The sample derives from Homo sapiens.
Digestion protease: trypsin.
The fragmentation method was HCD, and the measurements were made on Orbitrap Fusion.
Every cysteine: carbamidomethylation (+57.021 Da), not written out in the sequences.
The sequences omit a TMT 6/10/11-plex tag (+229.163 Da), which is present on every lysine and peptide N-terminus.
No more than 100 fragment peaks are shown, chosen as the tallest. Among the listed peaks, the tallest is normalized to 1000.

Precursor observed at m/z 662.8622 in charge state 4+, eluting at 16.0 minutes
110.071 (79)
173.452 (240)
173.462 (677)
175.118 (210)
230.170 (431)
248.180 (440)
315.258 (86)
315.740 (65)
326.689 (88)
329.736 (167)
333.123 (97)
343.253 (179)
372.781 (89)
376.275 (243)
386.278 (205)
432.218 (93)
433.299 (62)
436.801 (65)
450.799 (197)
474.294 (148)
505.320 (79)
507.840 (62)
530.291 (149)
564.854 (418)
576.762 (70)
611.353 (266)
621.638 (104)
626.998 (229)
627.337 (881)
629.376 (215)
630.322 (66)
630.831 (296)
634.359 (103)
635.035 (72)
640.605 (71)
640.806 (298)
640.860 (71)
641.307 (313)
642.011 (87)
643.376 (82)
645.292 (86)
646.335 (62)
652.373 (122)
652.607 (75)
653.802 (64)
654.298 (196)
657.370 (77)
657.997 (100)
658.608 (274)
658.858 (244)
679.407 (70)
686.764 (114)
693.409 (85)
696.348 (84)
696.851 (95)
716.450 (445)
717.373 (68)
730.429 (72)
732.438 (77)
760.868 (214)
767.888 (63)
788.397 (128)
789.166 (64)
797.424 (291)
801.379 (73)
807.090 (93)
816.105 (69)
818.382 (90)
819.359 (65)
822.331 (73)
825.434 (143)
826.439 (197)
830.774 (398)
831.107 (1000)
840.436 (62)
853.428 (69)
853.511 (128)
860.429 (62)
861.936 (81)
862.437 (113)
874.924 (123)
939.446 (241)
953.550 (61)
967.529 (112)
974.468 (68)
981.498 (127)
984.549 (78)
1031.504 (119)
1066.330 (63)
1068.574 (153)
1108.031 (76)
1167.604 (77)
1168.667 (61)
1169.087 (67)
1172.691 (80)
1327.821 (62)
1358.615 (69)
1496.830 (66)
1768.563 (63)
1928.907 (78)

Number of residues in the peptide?
Its length is 16 residues.

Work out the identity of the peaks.
175.118: y1
230.170: tag ion
329.736: b2++
386.278: b3++
432.218: y3
450.799: b4++
564.854: b6++
629.376: b7++
658.608: precursor-NH3++++
658.858: precursor-NH3++++ M+1
693.409: b8++
696.348: y9++
696.851: y9++ M+1
760.868: y10++
818.382: y11++
874.924: y12++
939.446: y13++
1031.504: y15++
1496.830: b9-NH3

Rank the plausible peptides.
KAIEIDEQQGCKEQER (near certain)

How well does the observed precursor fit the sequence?
The deviation from the calculated m/z of 662.8625 is -0.4 ppm.

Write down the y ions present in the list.
y1, y3, y9, y10, y11, y12, y13 and y15.

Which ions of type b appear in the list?
b2, b3, b4, b6, b7 and b8.

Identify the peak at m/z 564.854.
The peak at m/z 564.854 comes from b6++, that is, the first 6 residues (KAIEID), charge 2+.